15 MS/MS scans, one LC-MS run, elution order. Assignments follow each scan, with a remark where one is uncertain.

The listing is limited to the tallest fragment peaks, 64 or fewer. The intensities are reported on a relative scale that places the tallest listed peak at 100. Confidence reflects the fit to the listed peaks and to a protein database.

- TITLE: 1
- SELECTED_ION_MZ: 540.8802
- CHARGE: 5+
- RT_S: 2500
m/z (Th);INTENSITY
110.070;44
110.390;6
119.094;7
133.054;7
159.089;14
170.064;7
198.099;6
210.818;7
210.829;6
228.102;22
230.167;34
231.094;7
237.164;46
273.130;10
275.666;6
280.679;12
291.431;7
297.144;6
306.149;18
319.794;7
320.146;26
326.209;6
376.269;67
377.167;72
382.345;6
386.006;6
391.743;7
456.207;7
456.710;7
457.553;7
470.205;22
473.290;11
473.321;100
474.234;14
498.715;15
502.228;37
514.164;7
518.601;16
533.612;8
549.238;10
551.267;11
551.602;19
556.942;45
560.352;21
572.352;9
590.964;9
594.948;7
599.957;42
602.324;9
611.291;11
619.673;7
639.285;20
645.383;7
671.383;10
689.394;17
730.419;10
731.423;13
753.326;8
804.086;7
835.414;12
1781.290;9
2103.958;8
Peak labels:
m/z 376.269: y1
m/z 473.321: y2
m/z 237.164: y2++
m/z 560.352: y3
m/z 280.679: y3++
m/z 689.394: y4
m/z 502.228: b6
m/z 639.285: b7
m/z 320.146: b7++
m/z 753.326: b8
m/z 377.167: b8++
m/z 470.205: b9++
m/z 498.715: b10++
m/z 549.238: b11++
m/z 518.601: b13+++
m/z 556.942: b14+++
m/z 599.957: b15+++
m/z 671.383: y4-H2O
m/z 474.234: a6
m/z 611.291: a7
m/z 231.094: int. TE
m/z 572.352: int. VK[TMT6plex]D
m/z 602.324: int. K[TMT6plex]DE
m/z 110.070: imm H
m/z 159.089: imm W
m/z 230.167: intact tag
Proposed sequence: RGGSGSHNWGTVK[TMT6plex]DELTESPK[TMT6plex], confident, 99%
Precursor mass error: -14.3 ppm
Share of listed intensity explained: 70%
Organism: Mus musculus
Residues whose order the peaks leave open: R1-S6, V12-K13, L16-T17

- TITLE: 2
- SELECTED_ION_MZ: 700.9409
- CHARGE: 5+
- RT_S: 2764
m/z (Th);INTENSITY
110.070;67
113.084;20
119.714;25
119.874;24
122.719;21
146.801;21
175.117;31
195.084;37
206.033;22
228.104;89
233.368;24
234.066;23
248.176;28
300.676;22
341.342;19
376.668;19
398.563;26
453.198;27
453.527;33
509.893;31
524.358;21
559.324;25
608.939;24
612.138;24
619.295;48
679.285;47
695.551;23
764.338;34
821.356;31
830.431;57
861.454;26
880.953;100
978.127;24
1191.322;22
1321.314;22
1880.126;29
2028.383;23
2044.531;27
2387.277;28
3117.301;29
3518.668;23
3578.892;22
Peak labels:
m/z 175.117: y1
m/z 619.295: y5
m/z 830.431: y14++
m/z 880.953: y15++
m/z 195.084: b2
m/z 679.285: b13++
m/z 453.198: b13+++
m/z 764.338: b15++
m/z 509.893: b15+++
m/z 821.356: b16++
m/z 110.070: imm H
Proposed sequence: HGGPADEERHVGDLGNVTAGK[TMT6plex]DGVANVSIEDR, fairly confident, 90%
Precursor mass error: -16.0 ppm
Share of listed intensity explained: 39%
Organism: Mus musculus
Residues whose order the peaks leave open: H1-G2, G3-D13, L14-G15, A19-V27, S28-D31

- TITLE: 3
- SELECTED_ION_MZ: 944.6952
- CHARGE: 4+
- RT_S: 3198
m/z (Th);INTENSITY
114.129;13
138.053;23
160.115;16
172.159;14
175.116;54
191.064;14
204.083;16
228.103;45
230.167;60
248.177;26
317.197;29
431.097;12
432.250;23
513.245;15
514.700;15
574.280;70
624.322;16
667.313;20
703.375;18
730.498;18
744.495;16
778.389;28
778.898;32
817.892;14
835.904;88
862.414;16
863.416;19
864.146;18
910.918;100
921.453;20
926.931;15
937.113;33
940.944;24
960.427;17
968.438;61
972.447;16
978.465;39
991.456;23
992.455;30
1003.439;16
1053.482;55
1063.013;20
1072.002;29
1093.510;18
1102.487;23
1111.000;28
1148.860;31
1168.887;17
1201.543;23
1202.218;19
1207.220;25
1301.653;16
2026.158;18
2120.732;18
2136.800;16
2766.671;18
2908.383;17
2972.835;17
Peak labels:
m/z 175.116: y1
m/z 432.250: y4
m/z 862.414: y8
m/z 991.456: y9
m/z 574.280: y10++
m/z 667.313: y12++
m/z 817.892: y15++
m/z 910.918: y17++
m/z 1053.482: y20++
m/z 1111.000: y21++
m/z 317.197: b1
m/z 968.438: b7
m/z 778.389: b10++
m/z 835.904: b11++
m/z 978.465: b14++
m/z 1102.487: y21-NH3++
m/z 703.375: int. DTK[TMT6plex]E
m/z 230.167: intact tag
Proposed sequence: [TMT6plex]-SQGTYSDTK[TMT6plex]EN[Deamidated]GIN[Deamidated]GELTSADRETAEEVSAR, fairly confident, 90%
Precursor mass error: -14.7 ppm
Share of listed intensity explained: 48%
Organism: Mus musculus
Residues whose order the peaks leave open: Q2-D7, T8-E10, G12-N14, G15-E16, L17-S19, A20-D21, T24-E27, V28-A30

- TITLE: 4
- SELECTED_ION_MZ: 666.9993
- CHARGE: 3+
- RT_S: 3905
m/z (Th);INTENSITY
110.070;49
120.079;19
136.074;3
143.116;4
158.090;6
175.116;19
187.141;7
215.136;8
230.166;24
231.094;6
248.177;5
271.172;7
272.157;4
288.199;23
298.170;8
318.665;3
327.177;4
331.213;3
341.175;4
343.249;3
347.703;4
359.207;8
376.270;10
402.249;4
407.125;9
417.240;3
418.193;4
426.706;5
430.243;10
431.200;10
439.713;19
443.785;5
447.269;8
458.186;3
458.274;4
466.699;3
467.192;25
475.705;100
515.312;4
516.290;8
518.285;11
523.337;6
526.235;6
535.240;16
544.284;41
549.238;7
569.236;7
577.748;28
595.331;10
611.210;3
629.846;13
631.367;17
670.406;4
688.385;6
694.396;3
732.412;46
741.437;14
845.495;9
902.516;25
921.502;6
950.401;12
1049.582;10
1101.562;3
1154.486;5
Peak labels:
m/z 175.116: y1
m/z 288.199: y2
m/z 417.240: y3
m/z 518.285: y4
m/z 631.367: y5
m/z 732.412: y6
m/z 845.495: y7
m/z 902.516: y8
m/z 1049.582: y9
m/z 359.207: b1
m/z 430.243: b2
m/z 544.284: b3
m/z 341.175: b4++
m/z 418.193: b6++
m/z 950.401: b7
m/z 475.705: b7++
m/z 549.238: b8++
m/z 1154.486: b9
m/z 577.748: b9++
m/z 158.090: y1-NH3
m/z 271.172: y2-NH3
m/z 466.699: b7-H2O++
m/z 467.192: b7-NH3++
m/z 569.236: b9-NH3++
m/z 331.213: a1
m/z 402.249: a2
m/z 516.290: a3
m/z 187.141: int. IT-CO
m/z 215.136: int. IT
m/z 231.094: int. TE
m/z 272.157: int. GIT
m/z 407.125: int. HD[Dehydrated]GD
m/z 110.070: imm H
m/z 120.079: imm F
m/z 230.166: intact tag
Proposed sequence: [TMT6plex]-EANHD[Dehydrated]GDFGITLTELR, leaning, 80%; alternatively [TMT6plex]-EANHDGD[Dehydrated]FGITLTELR, doubtful, 10%
Too few site-determining ions to place the modification firmly.
Organism: Mus musculus

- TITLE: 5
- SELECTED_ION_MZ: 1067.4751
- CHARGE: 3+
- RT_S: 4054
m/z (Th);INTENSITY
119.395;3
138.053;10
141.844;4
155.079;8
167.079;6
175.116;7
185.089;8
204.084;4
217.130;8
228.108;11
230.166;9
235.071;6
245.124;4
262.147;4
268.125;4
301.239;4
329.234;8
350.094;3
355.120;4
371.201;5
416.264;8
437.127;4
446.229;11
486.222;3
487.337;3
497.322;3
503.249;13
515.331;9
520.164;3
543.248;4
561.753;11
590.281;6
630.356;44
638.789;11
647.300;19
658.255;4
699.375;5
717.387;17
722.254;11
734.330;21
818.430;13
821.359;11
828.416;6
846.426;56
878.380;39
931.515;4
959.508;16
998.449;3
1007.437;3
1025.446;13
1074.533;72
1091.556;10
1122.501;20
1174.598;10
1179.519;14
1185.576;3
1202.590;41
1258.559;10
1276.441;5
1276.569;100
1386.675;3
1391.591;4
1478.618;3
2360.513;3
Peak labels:
m/z 175.116: y1
m/z 262.147: y2
m/z 446.229: y4
m/z 503.249: y5
m/z 590.281: y6
m/z 647.300: y7
m/z 734.330: y8
m/z 821.359: y9
m/z 878.380: y10
m/z 1025.446: y11
m/z 1122.501: y12
m/z 561.753: y12++
m/z 1179.519: y13
m/z 1276.569: y14
m/z 638.789: y14++
m/z 1391.591: y15
m/z 1478.618: y16
m/z 329.234: b1
m/z 416.264: b2
m/z 515.331: b3
m/z 630.356: b4
m/z 717.387: b5
m/z 846.426: b6
m/z 959.508: b7
m/z 1074.533: b8
m/z 1202.590: b9
m/z 1386.675: b11
m/z 245.124: y2-NH3
m/z 486.222: y5-NH3
m/z 1007.437: y11-H2O
m/z 1258.559: y14-H2O
m/z 497.322: b3-H2O
m/z 699.375: b5-H2O
m/z 828.416: b6-H2O
m/z 301.239: a1
m/z 487.337: a3
m/z 818.430: a6
m/z 931.515: a7
m/z 1174.598: a9
m/z 155.079: int. PG
m/z 167.079: int. PS-H2O
m/z 185.089: int. PS
m/z 235.071: int. SM[Oxidation]
m/z 350.094: int. M[Oxidation]SD
m/z 437.127: int. SM[Oxidation]SD
m/z 543.248: int. PGPFGS
m/z 230.166: intact tag
Proposed sequence: [TMT6plex]-VSVDSELDQPSTSM[Oxidation]SDPGPFGSSGSGPSSR selected as M+1, confident, 99%
Share of listed intensity explained: 88%
Organism: Mus musculus
Residues whose order the peaks leave open: P10-S11, T12-M14, P27-S28

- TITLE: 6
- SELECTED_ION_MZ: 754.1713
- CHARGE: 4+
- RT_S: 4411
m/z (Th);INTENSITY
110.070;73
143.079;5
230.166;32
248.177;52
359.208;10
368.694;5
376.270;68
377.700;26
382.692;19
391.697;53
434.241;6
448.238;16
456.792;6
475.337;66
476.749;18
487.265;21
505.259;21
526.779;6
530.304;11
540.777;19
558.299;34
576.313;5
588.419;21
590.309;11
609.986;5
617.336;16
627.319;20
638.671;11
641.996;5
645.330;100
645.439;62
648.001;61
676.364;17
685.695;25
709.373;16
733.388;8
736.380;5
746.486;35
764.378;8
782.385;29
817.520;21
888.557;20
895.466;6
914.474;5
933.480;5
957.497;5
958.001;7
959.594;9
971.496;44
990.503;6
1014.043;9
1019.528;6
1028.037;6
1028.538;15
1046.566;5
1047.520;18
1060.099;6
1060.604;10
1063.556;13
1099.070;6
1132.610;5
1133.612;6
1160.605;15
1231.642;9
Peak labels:
m/z 376.270: y1
m/z 475.337: y2
m/z 588.419: y3
m/z 645.439: y4
m/z 746.486: y5
m/z 817.520: y6
m/z 888.557: y7
m/z 959.594: y8
m/z 914.474: b17++
m/z 609.986: b17+++
m/z 971.496: b18++
m/z 648.001: b18+++
m/z 1028.037: b19++
m/z 685.695: b19+++
m/z 1063.556: b20++
m/z 709.373: b20+++
m/z 1099.070: b21++
m/z 1019.528: b19-NH3++
m/z 143.079: int. AA
m/z 110.070: imm H
m/z 230.166: intact tag
Proposed sequence: TK[TMT6plex]EQASHLGGAVFSGAGNIAAATGLVK[TMT6plex], fairly confident, 90%
Precursor mass error: -6.7 ppm
Share of listed intensity explained: 47%
Organism: Mus musculus
Residues whose order the peaks leave open: T1-G17

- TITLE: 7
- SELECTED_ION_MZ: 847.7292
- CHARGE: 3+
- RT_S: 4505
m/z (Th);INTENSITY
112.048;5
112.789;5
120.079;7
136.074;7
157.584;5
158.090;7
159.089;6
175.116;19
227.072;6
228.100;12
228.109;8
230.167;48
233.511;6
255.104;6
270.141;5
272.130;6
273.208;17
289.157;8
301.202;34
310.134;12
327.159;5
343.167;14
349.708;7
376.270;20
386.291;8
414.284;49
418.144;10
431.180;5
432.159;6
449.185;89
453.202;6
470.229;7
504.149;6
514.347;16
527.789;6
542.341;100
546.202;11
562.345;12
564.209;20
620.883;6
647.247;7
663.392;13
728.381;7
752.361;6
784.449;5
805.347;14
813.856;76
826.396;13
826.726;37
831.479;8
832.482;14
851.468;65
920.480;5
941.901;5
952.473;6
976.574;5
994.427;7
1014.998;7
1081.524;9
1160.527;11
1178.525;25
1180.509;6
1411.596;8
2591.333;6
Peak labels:
m/z 175.116: y1
m/z 289.157: y2
m/z 449.185: y3
m/z 564.209: y4
m/z 301.202: b1
m/z 414.284: b2
m/z 542.341: b3
m/z 851.468: b6
m/z 158.090: y1-NH3
m/z 272.130: y2-NH3
m/z 432.159: y3-NH3
m/z 546.202: y4-H2O
m/z 647.247: y5-CH4SO
m/z 994.427: y8-CH4SO
m/z 273.208: a1
m/z 386.291: a2
m/z 514.347: a3
m/z 826.396: precursor-CH4SO+++
m/z 310.134: int. PPD
m/z 470.229: int. DPTR
m/z 120.079: imm F
m/z 136.074: imm Y
m/z 230.167: intact tag
Proposed sequence: [TMT6plex]-ALQPPDPTRDYFSLM[Oxidation]N[Deamidated]C[Carbamidomethyl]NR, fairly confident, 85%
Precursor mass error: -13.1 ppm
Share of listed intensity explained: 56%
Organism: Mus musculus
Residues whose order the peaks leave open: P4-D6, P7-M15

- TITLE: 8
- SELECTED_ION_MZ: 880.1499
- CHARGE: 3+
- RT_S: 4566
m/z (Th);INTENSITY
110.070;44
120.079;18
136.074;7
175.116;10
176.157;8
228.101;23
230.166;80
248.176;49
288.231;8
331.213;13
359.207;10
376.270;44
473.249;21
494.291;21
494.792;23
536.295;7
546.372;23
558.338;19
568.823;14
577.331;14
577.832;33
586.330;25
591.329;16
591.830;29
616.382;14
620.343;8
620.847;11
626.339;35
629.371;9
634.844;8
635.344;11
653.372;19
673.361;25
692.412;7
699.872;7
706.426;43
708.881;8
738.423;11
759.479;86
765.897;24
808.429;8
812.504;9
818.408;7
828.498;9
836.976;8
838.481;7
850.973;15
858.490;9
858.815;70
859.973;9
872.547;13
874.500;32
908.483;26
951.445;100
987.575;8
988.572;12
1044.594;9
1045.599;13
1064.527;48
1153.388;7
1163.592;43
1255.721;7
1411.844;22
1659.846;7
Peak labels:
m/z 376.270: y1
m/z 546.372: y3
m/z 759.479: y6
m/z 874.500: y7
m/z 616.382: y8++
m/z 738.423: y10++
m/z 359.207: b1
m/z 473.249: b2
m/z 586.330: b3
m/z 673.361: b4
m/z 951.445: b6
m/z 1064.527: b7
m/z 1163.592: b8
m/z 1411.844: y10-CH4SO
m/z 706.426: y10-CH4SO++
m/z 818.408: b5-H2O
m/z 331.213: a1
m/z 558.338: a3
m/z 858.815: precursor-CH4SO+++
m/z 136.074: imm Y
m/z 230.166: intact tag
Proposed sequence: [TMT6plex]-ENLSYDLVPM[Oxidation]K[TMT6plex]N[Deamidated]GGVGIK[TMT6plex], fairly confident, 90%
Precursor mass error: -14.3 ppm
Share of listed intensity explained: 54%
Organism: Mus musculus
Residues whose order the peaks leave open: Y5-D6, P9-M10, G13-V15, G16-I17

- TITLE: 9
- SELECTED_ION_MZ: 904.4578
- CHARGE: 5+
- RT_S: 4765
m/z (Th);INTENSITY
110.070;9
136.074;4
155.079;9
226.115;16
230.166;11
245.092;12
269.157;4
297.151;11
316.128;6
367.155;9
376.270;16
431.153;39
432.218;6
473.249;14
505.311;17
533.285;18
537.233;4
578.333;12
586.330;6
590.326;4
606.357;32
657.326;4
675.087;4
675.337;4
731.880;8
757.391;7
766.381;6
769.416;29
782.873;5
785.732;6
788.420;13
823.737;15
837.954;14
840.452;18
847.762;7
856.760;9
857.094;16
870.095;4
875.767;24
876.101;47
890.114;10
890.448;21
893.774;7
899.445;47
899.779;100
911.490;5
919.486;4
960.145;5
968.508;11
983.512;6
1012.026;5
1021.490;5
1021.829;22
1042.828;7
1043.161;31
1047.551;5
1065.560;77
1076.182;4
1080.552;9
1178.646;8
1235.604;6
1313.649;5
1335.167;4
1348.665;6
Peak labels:
m/z 376.270: y1
m/z 505.311: y2
m/z 606.357: y3
m/z 769.416: y4
m/z 840.452: y5
m/z 911.490: y6
m/z 968.508: y7
m/z 1065.560: y8
m/z 533.285: y8++
m/z 1178.646: y9
m/z 893.774: y24+++
m/z 473.249: b2
m/z 586.330: b3
m/z 578.333: b6++
m/z 731.880: b8++
m/z 788.420: b9++
m/z 837.954: b10++
m/z 919.486: b11++
m/z 983.512: b12++
m/z 1012.026: b13++
m/z 1080.552: b14++
m/z 823.737: b17+++
m/z 856.760: b18+++
m/z 875.767: b19+++
m/z 1348.665: b20++
m/z 899.445: b20+++
m/z 1042.828: b24+++
m/z 1047.551: y8-H2O
m/z 155.079: int. PG
m/z 226.115: int. GAP
m/z 245.092: int. PM[Oxidation]
m/z 297.151: int. PGAA
m/z 316.128: int. APM[Oxidation]
m/z 431.153: int. PM[Oxidation]AD
m/z 110.070: imm H
m/z 136.074: imm Y
m/z 230.166: intact tag
m/z 857.094: b18+++ isotope
m/z 876.101: b19+++ isotope
m/z 899.779: b20+++ isotope
m/z 1043.161: b24+++ isotope
Proposed sequence: [TMT6plex]-QDLPK[TMT6plex]DC[Carbamidomethyl]FIVYQGHHGDVGAPM[Oxidation]ADVILPGAAYTEK[TMT6plex] selected as M+2, fairly confident, 95%
Share of listed intensity explained: 83%
Organism: Mus musculus
Residues whose order the peaks leave open: Q1-D2, P4-D6, C7-F8, H15-D17, P21-D24, V25-I26

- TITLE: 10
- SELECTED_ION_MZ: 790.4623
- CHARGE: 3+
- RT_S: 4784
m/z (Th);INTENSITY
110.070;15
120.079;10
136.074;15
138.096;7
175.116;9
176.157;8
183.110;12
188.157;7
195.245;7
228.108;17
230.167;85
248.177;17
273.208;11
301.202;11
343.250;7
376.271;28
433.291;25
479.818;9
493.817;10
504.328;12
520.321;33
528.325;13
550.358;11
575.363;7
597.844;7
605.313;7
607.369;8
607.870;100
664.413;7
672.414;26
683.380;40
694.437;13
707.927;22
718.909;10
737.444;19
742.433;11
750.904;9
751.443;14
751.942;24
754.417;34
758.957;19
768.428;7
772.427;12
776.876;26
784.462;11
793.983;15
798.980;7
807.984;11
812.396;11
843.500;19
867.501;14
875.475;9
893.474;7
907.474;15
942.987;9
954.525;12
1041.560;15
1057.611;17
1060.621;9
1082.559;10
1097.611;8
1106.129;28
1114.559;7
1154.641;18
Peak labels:
m/z 376.271: y1
m/z 433.291: y2
m/z 520.321: y3
m/z 683.380: y4
m/z 754.417: y5
m/z 867.501: y6
m/z 954.525: y7
m/z 1041.560: y8
m/z 1154.641: y9
m/z 301.202: b1
m/z 528.325: b3
m/z 493.817: b5++
m/z 550.358: b6++
m/z 607.870: b7++
m/z 664.413: b8++
m/z 707.927: b9++
m/z 751.443: b10++
m/z 807.984: b11++
m/z 843.500: b12++
m/z 742.433: b10-H2O++
m/z 798.980: b11-H2O++
m/z 273.208: a1
m/z 136.074: imm Y
m/z 230.167: intact tag
m/z 751.942: b10++ isotope
Proposed sequence: [TMT6plex]-ALNTK[TMT6plex]LDLSSLAYSGK[TMT6plex] selected as M+1, confident, 99%
Share of listed intensity explained: 56%
Organism: Mus musculus
Residues whose order the peaks leave open: L2-N3, T4-K5

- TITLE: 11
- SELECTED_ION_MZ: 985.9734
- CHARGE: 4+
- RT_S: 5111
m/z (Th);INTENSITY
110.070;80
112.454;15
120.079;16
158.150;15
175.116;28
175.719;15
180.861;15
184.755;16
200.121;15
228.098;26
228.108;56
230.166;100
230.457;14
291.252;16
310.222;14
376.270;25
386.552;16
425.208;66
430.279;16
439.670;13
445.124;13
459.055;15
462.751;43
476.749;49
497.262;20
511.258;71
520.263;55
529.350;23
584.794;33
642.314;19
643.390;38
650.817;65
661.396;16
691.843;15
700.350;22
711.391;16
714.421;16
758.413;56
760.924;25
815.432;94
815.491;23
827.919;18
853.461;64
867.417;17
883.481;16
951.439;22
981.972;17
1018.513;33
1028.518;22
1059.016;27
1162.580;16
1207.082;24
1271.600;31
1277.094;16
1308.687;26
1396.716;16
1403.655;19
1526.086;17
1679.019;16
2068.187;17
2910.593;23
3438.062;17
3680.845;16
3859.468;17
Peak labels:
m/z 175.116: y1
m/z 425.208: y3
m/z 951.439: y9
m/z 1308.687: y10
m/z 711.391: y11++
m/z 760.924: y12++
m/z 853.461: y14++
m/z 1018.513: y17++
m/z 1207.082: y20++
m/z 1271.600: y21++
m/z 430.279: b2
m/z 529.350: b3
m/z 643.390: b4
m/z 758.413: b5
m/z 815.432: b6
m/z 476.749: b7++
m/z 520.263: b8++
m/z 650.817: b10++
m/z 700.350: b11++
m/z 511.258: b8-H2O++
m/z 584.794: b9-H2O++
m/z 691.843: b11-NH3++
m/z 110.070: imm H
m/z 120.079: imm F
m/z 230.166: intact tag
Proposed sequence: [TMT6plex]-SIVNN[Deamidated]GHSFNVEFDDSQDNAVLK[TMT6plex]GGPLSDSYR, confident, 99%
Precursor mass error: -16.1 ppm
Share of listed intensity explained: 59%
Residues whose order the peaks leave open: S1-I2, F9-N10, F13-D15, S16-D18, N19-A20, G24-D29, S30-Y31

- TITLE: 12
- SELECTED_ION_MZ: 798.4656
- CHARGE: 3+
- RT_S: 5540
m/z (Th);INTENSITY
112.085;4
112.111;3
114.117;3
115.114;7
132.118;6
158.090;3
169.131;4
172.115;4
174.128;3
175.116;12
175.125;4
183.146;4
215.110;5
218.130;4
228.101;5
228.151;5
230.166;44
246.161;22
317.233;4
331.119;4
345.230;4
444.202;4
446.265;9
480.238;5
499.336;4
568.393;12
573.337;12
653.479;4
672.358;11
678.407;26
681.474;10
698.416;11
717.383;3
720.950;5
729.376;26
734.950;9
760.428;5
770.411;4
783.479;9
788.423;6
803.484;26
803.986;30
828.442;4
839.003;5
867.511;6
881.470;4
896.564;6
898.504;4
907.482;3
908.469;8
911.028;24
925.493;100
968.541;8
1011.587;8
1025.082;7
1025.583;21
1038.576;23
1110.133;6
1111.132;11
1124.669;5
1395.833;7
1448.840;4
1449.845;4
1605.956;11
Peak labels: no ion series assigned
Proposed sequence: no peptide assigned

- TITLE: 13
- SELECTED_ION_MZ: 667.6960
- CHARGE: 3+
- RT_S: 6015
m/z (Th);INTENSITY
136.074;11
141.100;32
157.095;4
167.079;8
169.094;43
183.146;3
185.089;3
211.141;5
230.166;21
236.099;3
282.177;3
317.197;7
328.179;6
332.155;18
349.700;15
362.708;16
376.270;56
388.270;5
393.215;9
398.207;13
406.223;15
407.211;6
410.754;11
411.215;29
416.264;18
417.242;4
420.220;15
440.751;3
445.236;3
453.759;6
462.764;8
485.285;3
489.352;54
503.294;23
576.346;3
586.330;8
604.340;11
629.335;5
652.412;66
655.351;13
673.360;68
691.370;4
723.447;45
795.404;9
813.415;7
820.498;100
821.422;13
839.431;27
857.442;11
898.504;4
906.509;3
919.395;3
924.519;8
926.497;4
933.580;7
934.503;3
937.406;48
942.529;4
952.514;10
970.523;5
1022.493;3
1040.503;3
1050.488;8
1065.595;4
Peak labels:
m/z 376.270: y1
m/z 489.352: y2
m/z 652.412: y3
m/z 723.447: y4
m/z 820.498: y5
m/z 410.754: y5++
m/z 933.580: y6
m/z 317.197: b1
m/z 416.264: b2
m/z 503.294: b3
m/z 604.340: b4
m/z 485.285: b3-H2O
m/z 586.330: b4-H2O
m/z 673.360: b5-H3PO4
m/z 857.442: b7-H3PO4
m/z 937.406: b7-H2O
m/z 970.523: b8-H3PO4
m/z 1050.488: b8-H2O
m/z 388.270: a2
m/z 576.346: a4
m/z 141.100: int. PA-CO
m/z 157.095: int. PS-CO
m/z 167.079: int. PS-H2O
m/z 169.094: int. PA
m/z 183.146: int. LP-CO
m/z 185.089: int. PS
m/z 211.141: int. LP
m/z 282.177: int. LPA
m/z 332.155: int. PAY
m/z 445.236: int. LPAY
m/z 136.074: imm Y
m/z 230.166: intact tag
Proposed sequence: [TMT6plex]-SVSTS[Phospho]PSILPAYLK[TMT6plex], fairly confident, 95%
Precursor mass error: -16.9 ppm
Share of listed intensity explained: 72%
Organism: Mus musculus
Residues whose order the peaks leave open: S5-I8

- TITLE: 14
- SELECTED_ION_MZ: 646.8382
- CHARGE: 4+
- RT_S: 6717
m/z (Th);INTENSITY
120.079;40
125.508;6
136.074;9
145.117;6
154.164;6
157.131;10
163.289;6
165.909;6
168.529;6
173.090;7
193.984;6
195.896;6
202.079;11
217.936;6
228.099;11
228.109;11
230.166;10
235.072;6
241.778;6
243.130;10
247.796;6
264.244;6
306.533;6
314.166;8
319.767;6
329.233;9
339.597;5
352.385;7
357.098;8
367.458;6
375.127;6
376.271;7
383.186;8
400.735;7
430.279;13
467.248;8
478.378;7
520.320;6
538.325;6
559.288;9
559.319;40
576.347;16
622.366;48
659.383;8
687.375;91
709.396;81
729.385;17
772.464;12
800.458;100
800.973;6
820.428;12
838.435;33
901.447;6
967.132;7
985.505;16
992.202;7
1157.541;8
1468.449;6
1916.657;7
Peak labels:
m/z 376.271: y1
m/z 622.366: y3
m/z 709.396: y4
m/z 838.435: y5
m/z 985.505: y6
m/z 1157.541: y8
m/z 329.233: b1
m/z 430.279: b2
m/z 559.319: b3
m/z 687.375: b4
m/z 800.458: b5
m/z 820.428: y5-H2O
m/z 659.383: a4
m/z 772.464: a5
m/z 202.079: int. SN
m/z 243.130: int. IE
m/z 314.166: int. IEA
m/z 120.079: imm F
m/z 136.074: imm Y
m/z 230.166: intact tag
Proposed sequence: [TMT6plex]-VTEQLIEAISNGDFESYT[Dehydrated]K[TMT6plex], fairly confident, 85%
Precursor mass error: -9.2 ppm
Share of listed intensity explained: 66%
Organism: Mus musculus
Residues whose order the peaks leave open: I6-N11, G12-D13, Y17-T18

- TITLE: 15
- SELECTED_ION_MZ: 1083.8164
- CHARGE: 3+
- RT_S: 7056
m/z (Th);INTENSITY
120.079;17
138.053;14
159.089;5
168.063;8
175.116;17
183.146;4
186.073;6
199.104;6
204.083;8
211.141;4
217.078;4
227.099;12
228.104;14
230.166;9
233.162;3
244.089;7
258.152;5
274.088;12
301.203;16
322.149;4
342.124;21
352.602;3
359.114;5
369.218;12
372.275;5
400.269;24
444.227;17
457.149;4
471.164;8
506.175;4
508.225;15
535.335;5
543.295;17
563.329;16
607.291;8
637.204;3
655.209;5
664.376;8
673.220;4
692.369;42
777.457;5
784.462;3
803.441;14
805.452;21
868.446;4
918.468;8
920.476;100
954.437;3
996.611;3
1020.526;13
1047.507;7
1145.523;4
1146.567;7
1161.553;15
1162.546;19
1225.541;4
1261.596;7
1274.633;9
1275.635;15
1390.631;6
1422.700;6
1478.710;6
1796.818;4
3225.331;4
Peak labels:
m/z 175.116: y1
m/z 322.149: y2
m/z 508.225: y3
m/z 607.291: y4
m/z 1225.541: y9
m/z 301.203: b1
m/z 400.269: b2
m/z 563.329: b3
m/z 692.369: b4
m/z 805.452: b5
m/z 920.476: b6
m/z 1146.567: b8
m/z 1261.596: b9
m/z 1390.631: b10
m/z 258.152: y2-CH4SO
m/z 444.227: y3-CH4SO
m/z 543.295: y4-CH4SO
m/z 803.441: y6-CH4SO
m/z 918.468: y7-CH4SO
m/z 1047.507: y8-CH4SO
m/z 1161.553: y9-CH4SO
m/z 1274.633: y10-CH4SO
m/z 1478.710: y12-CH4SO
m/z 372.275: a2
m/z 535.335: a3
m/z 664.376: a4
m/z 777.457: a5
m/z 199.104: int. PE-CO
m/z 217.078: int. ES
m/z 227.099: int. PE
m/z 244.089: int. NE
m/z 342.124: int. DPE
m/z 359.114: int. NED
m/z 457.149: int. DPED
m/z 471.164: int. PEDE
m/z 506.175: int. NEDF
m/z 673.220: int. PEDESN[Deamidated]
m/z 120.079: imm F
m/z 159.089: imm W
m/z 230.166: intact tag
Proposed sequence: [TMT6plex]-AVYELDPEDESN[Deamidated]N[Deamidated]GFINEDFIVWM[Oxidation]R, leaning, 70%; alternatively [TMT6plex]-AVYELDPEDESNN[Deamidated]GFINEDFIVWM[Oxidation]R selected as M+1, doubtful, 15%
The 1 Da shift has two readings: isotope or deamidation.
Organism: Mus musculus

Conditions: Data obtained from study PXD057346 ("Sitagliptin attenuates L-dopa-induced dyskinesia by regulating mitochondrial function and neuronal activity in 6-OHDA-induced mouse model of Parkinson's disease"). Species of origin: Mus musculus. Recorded for this sample: run type: fraction series; material: striatum; mixed conditions: vehicle + L-dopa and sitagliptin + L-dopa; fraction: fraction 05. The peptides come from proteins digested with trypsin. The mass spectrometer used was Orbitrap Exploris 240, with HCD as the fragmentation method.